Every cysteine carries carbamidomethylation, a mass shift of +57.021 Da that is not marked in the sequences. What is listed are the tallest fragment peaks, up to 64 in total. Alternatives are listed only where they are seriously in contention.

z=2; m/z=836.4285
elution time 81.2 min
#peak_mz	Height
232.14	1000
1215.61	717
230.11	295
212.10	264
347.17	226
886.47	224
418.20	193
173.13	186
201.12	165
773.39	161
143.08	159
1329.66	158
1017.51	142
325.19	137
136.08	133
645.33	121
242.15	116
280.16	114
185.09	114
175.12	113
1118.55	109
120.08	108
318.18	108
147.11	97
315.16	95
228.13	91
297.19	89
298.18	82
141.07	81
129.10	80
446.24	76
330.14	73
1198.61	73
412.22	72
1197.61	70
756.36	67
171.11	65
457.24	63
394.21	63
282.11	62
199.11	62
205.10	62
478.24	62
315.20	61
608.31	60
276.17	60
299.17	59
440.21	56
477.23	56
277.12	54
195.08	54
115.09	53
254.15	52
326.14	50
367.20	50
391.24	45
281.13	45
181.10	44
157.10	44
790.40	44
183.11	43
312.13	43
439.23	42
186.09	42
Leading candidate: AASLNPTMIQNIAN[Deamidated]GR
ID confidence: near certain
Alternative assignments: n/a
Elemental formula: C69H118N22O24S
Monoisotopic mass: 1670.8410 Da
Precursor error: +0.9 ppm
Backbone bonds with an ion: 13 of 15
Fragment assignments:
y2+ 232.14
y11+ 1215.61
b3+ 230.11
b3-H2O+ 212.10
y3+ 347.17
y8+ 886.47
y4+ 418.20
int. SL-CO 173.13
int. SL 201.12
y7+ 773.39
b2+ 143.08
y12+ 1329.66
y9+ 1017.51
b4-H2O+ 325.19
y6+ 645.33
int. IQ 242.15
y1+ 175.12
y10+ 1118.55
int. SLN 315.16
int. LN 228.13
y3-NH3+ 330.14
y11-H2O+ M+1 1198.61
int. SLNP 412.22
y11-H2O+ 1197.61
y7-NH3+ 756.36
int. PT-CO 171.11
b5+ 457.24
int. PT 199.11
y11++ 608.31
b5-NH3+ 440.21
a2+ 115.09
int. PT-H2O 181.10
int. SL-H2O 183.11
b5-H2O+ 439.23

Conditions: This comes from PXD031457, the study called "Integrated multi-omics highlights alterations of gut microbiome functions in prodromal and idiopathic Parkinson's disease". Sample conditions: organism: human gut metagenome; material: feces. Proteins were proteolysed with trypsin. MS used: Q Exactive HF.